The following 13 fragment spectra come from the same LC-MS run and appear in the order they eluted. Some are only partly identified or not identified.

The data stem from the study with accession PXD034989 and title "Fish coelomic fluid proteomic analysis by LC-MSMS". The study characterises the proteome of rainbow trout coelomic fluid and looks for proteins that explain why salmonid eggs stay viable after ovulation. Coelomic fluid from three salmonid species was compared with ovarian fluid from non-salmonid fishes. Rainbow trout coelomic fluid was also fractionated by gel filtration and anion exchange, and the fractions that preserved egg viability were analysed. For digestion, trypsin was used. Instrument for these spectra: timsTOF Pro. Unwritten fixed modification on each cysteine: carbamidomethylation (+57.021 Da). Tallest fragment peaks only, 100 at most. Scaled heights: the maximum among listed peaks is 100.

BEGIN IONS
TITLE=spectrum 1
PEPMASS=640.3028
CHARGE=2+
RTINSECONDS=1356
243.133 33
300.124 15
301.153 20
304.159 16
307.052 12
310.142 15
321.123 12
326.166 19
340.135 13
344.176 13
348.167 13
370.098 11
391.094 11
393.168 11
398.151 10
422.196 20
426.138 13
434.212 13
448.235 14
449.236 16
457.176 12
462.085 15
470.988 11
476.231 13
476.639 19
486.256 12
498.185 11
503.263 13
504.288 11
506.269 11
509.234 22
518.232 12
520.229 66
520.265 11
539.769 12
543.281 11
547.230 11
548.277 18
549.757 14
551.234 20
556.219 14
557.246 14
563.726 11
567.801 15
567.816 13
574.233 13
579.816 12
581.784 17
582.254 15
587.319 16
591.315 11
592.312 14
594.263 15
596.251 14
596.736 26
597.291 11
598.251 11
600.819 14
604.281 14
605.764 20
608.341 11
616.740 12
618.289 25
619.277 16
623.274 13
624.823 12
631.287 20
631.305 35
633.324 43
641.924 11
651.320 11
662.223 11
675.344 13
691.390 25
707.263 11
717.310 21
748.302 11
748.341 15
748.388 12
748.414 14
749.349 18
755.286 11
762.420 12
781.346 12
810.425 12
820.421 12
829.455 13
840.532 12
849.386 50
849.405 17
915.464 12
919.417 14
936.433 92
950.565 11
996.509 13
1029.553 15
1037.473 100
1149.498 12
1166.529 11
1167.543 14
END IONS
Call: IETSTDISEER [99%]
Ions assigned:
* 243.133 = b2
* 304.159 = y2
* 326.166 = b3-H2O
* 344.176 = b3
* 520.229 = y4
* 631.305 = parent-H2O 2+
* 633.324 = y5
* 748.341 = y6
* 849.386 = y7
* 919.417 = y8-NH3
* 936.433 = y8
* 1037.473 = y9
* 1149.498 = y10-NH3
* 1166.529 = y10
* 1167.543 = y10 iso1

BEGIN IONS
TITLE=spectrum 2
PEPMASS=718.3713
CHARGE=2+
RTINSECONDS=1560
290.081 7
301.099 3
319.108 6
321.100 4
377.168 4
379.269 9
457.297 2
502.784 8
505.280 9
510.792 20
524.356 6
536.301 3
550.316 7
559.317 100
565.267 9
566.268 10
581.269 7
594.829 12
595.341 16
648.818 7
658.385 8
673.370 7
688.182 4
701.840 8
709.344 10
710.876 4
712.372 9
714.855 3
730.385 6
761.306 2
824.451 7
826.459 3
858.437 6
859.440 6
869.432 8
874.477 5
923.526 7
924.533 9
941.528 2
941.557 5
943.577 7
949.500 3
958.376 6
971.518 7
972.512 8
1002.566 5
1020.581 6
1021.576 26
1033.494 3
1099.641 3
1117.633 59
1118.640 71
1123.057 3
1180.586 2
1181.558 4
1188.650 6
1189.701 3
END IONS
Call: CSAPPVIEHGQLK [90%]
Ions assigned:
* 301.099 = b3-H2O
* 319.108 = b3
* 510.792 = y9 2+
* 536.301 = internal PPVIE
* 550.316 = y10-H2O 2+
* 559.317 = y10 2+
* 594.829 = y11 2+
* 824.451 = y7
* 923.526 = y8
* 1002.566 = y9-H2O
* 1020.581 = y9
* 1099.641 = y10-H2O
* 1117.633 = y10
* 1118.640 = y10 iso1
* 1188.650 = y11

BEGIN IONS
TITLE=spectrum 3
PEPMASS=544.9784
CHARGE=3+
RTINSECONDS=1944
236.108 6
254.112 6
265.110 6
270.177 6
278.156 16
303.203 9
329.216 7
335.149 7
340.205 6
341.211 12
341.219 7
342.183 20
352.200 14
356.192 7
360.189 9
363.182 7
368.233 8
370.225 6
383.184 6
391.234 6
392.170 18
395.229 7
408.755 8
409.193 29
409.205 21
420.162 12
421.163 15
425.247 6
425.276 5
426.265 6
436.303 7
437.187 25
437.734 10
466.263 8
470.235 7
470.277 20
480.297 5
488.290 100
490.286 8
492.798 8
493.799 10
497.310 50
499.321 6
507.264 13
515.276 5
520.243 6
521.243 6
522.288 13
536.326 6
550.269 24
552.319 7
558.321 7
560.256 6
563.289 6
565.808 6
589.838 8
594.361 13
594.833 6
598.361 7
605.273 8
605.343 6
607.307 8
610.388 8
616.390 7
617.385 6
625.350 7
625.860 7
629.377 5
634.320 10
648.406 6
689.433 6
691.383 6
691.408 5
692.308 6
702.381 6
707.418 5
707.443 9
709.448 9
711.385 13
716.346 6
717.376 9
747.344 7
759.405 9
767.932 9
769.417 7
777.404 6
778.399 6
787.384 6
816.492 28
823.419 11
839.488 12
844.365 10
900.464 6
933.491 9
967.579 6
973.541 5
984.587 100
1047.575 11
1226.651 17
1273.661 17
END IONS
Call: VLGNAGHPASLKPIMK [99%]
Ions assigned:
* 270.177 = b3
* 278.156 = y2
* 329.216 = internal SLK
* 342.183 = internal PIM
* 356.192 = internal LGNA
* 391.234 = y3
* 408.755 = y7 2+
* 470.277 = y4-H2O
* 488.290 = y4
* 492.798 = y9 2+
* 497.310 = internal PASLK
* 552.319 = y10-H2O 2+
* 589.838 = y11 2+
* 594.361 = internal PASLKP
* 616.390 = y5
* 625.350 = y12 2+
* 702.381 = y14-NH3 2+
* 816.492 = y7
* 967.579 = y9-NH3
* 984.587 = y9

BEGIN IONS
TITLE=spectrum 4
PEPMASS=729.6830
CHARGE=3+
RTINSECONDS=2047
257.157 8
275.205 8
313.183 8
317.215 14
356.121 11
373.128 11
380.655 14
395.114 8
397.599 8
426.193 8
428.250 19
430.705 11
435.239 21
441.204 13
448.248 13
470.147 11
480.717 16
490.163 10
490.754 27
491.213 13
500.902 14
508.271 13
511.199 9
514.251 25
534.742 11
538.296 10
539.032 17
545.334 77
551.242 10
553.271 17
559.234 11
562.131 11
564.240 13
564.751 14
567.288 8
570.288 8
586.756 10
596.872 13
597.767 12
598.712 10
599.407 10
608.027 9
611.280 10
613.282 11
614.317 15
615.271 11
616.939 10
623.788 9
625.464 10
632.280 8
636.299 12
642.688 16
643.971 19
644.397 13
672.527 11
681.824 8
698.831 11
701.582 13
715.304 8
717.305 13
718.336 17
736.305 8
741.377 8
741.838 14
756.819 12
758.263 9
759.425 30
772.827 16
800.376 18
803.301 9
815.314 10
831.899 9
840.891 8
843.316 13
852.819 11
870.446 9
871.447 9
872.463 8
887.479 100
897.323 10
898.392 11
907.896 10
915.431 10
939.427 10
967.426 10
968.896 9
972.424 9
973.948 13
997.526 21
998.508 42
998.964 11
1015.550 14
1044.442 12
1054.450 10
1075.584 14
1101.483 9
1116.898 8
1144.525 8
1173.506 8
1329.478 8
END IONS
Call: LQKDEGEDEGAQQDVVEAVK [99%]
Ions assigned:
* 317.215 = y3
* 428.250 = y4-H2O
* 435.239 = y8-H2O 2+
* 508.271 = y9 2+
* 545.334 = y5
* 551.242 = b10 2+
* 586.756 = b11 2+
* 614.317 = b5
* 644.397 = y6
* 759.425 = y7
* 800.376 = b7
* 870.446 = y8-NH3
* 871.447 = y8-NH3 iso1
* 887.479 = y8
* 898.392 = b8-NH3
* 997.526 = y9-H2O
* 998.508 = y9-NH3
* 1015.550 = y9
* 1044.442 = b9
* 1101.483 = b10

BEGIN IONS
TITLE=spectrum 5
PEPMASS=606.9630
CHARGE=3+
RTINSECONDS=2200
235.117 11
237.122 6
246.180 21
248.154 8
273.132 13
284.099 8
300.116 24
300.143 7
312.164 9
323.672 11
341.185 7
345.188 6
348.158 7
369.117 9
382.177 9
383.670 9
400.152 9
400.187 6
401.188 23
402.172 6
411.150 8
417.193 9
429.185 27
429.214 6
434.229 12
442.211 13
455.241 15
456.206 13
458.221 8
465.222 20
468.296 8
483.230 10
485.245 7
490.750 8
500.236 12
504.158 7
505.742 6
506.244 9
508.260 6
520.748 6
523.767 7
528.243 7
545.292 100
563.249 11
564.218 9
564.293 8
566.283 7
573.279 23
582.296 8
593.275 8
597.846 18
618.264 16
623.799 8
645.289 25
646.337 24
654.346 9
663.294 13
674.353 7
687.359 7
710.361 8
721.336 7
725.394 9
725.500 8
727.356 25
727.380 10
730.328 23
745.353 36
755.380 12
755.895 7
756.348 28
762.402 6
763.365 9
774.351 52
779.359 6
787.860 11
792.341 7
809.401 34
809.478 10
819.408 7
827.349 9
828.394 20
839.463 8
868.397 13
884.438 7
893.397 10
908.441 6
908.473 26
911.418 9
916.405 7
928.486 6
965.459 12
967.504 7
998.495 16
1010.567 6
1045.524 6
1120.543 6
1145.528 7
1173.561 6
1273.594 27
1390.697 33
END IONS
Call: GAYHPFTHVYTPSDVK [90%]
Ions assigned:
* 246.180 = y2
* 300.116 = internal PSD
* 323.672 = y6 2+
* 401.188 = a4
* 429.185 = b4
* 456.206 = b8 2+
* 483.230 = internal HPFT
* 485.245 = internal FTHV
* 505.742 = b9 2+
* 545.292 = y5
* 582.296 = internal PFTHV
* 646.337 = y6
* 755.380 = y13-H2O 2+
* 756.348 = b7-H2O
* 774.351 = b7
* 809.401 = y7
* 893.397 = b8-H2O
* 908.473 = y8
* 911.418 = b8
* 1045.524 = y9
* 1390.697 = y12

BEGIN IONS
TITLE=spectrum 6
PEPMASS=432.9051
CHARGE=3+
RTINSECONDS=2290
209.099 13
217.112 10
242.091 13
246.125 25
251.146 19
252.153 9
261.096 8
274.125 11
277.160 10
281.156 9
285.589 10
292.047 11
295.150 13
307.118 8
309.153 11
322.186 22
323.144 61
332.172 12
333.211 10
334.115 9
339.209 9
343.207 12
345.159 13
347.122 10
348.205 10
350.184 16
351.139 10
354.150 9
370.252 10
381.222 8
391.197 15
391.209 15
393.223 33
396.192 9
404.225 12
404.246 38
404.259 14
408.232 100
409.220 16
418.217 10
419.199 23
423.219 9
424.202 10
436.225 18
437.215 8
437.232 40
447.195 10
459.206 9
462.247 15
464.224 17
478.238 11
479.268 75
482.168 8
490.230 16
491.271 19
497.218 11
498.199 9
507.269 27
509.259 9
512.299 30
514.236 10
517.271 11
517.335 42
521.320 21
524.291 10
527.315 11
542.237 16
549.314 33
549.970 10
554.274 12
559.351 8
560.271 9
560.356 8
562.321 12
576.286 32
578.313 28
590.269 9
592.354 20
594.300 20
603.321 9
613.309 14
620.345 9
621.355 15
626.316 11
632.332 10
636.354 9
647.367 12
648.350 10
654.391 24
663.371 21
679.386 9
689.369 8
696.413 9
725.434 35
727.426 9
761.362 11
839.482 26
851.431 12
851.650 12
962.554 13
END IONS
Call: CIALNAHLASVK [99%]
Ions assigned:
* 246.125 = a2
* 274.125 = b2
* 333.211 = y3
* 345.159 = b3
* 404.246 = y4
* 512.299 = y10 2+
* 517.271 = b10-H2O 2+
* 517.335 = y5
* 554.274 = b5-H2O
* 654.391 = y6
* 725.434 = y7
* 839.482 = y8

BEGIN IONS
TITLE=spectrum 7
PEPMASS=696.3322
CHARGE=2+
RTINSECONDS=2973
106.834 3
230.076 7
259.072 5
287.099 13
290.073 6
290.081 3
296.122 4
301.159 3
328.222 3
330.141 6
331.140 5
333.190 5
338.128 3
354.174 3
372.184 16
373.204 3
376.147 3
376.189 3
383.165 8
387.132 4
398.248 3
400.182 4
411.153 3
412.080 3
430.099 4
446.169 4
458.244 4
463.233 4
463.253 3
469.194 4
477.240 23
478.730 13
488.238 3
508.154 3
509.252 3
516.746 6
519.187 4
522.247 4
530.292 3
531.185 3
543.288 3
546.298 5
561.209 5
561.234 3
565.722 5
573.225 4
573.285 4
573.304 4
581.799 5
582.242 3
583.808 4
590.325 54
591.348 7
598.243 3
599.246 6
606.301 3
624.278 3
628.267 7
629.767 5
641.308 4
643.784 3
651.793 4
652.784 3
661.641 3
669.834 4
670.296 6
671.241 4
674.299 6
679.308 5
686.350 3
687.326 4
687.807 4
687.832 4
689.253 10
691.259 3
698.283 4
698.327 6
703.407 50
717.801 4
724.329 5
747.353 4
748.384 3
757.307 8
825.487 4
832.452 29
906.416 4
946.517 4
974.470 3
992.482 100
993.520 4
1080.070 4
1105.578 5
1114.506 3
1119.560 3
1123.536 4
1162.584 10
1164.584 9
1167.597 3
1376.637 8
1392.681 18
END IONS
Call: NDGLCEIITNSR [99%]
Ions assigned:
* 230.076 = b2
* 287.099 = b3
* 290.081 = internal CE
* 328.222 = internal IIT
* 331.140 = internal GLC
* 372.184 = a4
* 376.189 = y3
* 400.182 = b4
* 446.169 = internal DGLC
* 477.240 = y4
* 573.285 = y10-NH3 2+
* 573.304 = y5-NH3
* 581.799 = y10 2+
* 590.325 = y5
* 671.241 = b6-H2O
* 687.326 = parent-H2O 2+
* 687.832 = parent-H2O 2+ iso1
* 689.253 = b6
* 703.407 = y6
* 832.452 = y7
* 974.470 = y8-H2O
* 992.482 = y8
* 1105.578 = y9
* 1162.584 = y10

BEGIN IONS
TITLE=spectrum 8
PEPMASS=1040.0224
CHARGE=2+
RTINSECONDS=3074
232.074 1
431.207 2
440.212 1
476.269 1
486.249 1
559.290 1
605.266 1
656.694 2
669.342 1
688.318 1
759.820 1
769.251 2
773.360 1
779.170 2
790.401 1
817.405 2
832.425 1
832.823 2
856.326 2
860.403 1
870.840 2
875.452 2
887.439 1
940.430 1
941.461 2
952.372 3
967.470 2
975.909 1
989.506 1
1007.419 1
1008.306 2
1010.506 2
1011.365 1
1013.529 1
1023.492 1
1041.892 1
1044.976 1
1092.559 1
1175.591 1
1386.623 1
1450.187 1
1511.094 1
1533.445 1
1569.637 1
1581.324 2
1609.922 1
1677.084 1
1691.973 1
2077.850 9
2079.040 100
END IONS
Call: AQMVQQSLTPYAEDLKEK [60%]; or anything else [40%]
Ions assigned:
* 773.360 = b7
* 832.425 = y7
* 1092.559 = y9
* 1175.591 = y10-H2O
* 2079.040 = parent

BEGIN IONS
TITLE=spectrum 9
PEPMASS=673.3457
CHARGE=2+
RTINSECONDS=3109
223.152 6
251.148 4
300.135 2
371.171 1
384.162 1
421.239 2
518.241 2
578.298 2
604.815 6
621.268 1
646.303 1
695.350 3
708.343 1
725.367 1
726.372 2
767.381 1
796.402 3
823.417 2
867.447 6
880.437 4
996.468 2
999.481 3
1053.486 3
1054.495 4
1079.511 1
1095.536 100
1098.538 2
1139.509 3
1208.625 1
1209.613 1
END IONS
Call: HIPMAAFQAGFR [99%]
Ions assigned:
* 223.152 = a2
* 251.148 = b2
* 300.135 = internal PMA
* 371.171 = internal PMAA
* 518.241 = internal PMAAF
* 578.298 = y5
* 604.815 = y11 2+
* 708.343 = y6-NH3
* 725.367 = y6
* 796.402 = y7
* 867.447 = y8
* 1095.536 = y10
* 1208.625 = y11

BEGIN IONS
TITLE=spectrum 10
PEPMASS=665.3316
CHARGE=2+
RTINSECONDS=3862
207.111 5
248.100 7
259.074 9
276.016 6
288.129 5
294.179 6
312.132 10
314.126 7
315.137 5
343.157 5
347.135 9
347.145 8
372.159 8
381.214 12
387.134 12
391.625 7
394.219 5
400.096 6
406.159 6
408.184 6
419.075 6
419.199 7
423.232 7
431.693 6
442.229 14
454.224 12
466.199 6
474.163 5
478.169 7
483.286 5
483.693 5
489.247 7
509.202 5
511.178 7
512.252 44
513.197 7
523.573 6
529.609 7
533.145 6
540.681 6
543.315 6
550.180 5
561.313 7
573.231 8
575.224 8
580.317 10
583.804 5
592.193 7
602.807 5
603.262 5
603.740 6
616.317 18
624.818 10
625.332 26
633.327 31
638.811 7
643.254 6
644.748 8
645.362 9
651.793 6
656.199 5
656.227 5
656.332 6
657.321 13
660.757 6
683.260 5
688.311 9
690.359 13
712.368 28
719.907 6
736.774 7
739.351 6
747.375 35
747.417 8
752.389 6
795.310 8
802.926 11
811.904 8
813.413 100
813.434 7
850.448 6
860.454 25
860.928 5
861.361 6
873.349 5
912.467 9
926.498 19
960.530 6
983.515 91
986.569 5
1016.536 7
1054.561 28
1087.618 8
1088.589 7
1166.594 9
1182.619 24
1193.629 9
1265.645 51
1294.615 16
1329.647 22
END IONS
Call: M[Oxidation]QAGITSIMSFK [99%]
Ions assigned:
* 259.074 = b2-NH3
* 294.179 = y2
* 347.135 = b3
* 381.214 = y3
* 387.134 = b4-NH3
* 512.252 = y4
* 625.332 = y5
* 633.327 = parent-CH4SO 2+
* 656.332 = parent-H2O 2+
* 688.311 = b7-NH3
* 712.368 = y6
* 813.413 = y7
* 926.498 = y8
* 983.515 = y9
* 1054.561 = y10
* 1182.619 = y11
* 1329.647 = parent

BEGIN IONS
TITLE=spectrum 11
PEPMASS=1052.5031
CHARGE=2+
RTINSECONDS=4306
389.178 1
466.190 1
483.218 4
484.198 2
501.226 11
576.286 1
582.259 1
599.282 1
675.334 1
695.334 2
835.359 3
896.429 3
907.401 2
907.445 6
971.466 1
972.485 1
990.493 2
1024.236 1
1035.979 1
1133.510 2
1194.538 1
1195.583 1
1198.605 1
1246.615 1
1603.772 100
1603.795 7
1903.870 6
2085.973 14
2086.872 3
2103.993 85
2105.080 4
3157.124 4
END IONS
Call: SINGEPPYLNLACEVDGQK [90%]
Ions assigned:
* 483.218 = b5-H2O
* 484.198 = b5-NH3
* 501.226 = b5
* 675.334 = y6
* 695.334 = b7
* 835.359 = y7
* 971.466 = b9
* 1133.510 = y10
* 1198.605 = b11
* 1246.615 = y11
* 1603.772 = y14
* 1903.870 = y17
* 2103.993 = parent

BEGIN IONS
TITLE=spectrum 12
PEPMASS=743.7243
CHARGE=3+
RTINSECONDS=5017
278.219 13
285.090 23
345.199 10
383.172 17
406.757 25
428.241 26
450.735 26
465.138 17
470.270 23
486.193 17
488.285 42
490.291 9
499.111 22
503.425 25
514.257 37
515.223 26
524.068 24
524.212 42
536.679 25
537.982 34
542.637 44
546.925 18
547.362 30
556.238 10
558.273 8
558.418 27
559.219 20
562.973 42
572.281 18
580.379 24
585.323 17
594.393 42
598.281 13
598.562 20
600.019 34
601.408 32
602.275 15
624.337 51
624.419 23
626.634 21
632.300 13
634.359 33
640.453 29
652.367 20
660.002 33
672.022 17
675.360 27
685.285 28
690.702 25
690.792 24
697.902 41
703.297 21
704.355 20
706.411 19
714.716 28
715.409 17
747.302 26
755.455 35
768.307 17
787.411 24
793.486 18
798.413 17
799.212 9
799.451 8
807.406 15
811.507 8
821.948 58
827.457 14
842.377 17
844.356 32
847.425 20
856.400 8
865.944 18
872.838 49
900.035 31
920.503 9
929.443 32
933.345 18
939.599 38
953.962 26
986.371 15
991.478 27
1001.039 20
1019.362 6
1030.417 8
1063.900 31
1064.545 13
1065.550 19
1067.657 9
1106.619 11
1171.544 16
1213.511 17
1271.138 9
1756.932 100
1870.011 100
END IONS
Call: VEMIDMTDINGAKPLLPPFK [90%]
Ions assigned:
* 488.285 = y4
* 811.507 = y7
* 939.599 = y8
* 1065.550 = y19 2+
* 1067.657 = y10
* 1756.932 = y16
* 1870.011 = y17

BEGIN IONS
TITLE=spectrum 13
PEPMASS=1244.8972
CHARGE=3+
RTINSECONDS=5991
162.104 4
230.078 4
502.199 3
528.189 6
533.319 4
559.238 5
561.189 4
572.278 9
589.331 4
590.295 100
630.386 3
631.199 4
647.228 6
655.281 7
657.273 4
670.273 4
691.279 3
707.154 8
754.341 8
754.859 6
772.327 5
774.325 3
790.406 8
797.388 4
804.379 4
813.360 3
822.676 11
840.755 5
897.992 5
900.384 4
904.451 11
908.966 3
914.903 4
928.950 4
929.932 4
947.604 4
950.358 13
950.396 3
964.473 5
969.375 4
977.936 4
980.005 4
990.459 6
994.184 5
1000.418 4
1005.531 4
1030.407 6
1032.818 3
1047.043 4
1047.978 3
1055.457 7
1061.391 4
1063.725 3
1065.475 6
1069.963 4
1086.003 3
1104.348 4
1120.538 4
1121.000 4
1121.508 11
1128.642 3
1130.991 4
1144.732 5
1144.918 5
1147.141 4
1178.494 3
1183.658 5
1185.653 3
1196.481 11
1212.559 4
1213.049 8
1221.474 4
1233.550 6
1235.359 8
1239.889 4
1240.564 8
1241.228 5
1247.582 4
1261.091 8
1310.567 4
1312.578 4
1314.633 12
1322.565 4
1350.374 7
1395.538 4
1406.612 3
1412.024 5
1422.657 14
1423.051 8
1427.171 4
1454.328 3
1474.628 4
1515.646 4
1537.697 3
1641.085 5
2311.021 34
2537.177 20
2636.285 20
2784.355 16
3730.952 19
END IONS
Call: GSDNDASMTAFVLIAMQEASSVCEQSVNSLPGSMAK [90%]
Ions assigned:
* 572.278 = y6-H2O
* 590.295 = y6
* 647.228 = b7
* 754.341 = y14 2+
* 790.406 = y8
* 904.451 = y9
* 950.358 = b10
* 1178.494 = b12-H2O
* 1196.481 = b12
* 1212.559 = y23 2+
* 1422.657 = b14
* 2311.021 = y22
* 2537.177 = y24
* 2636.285 = y25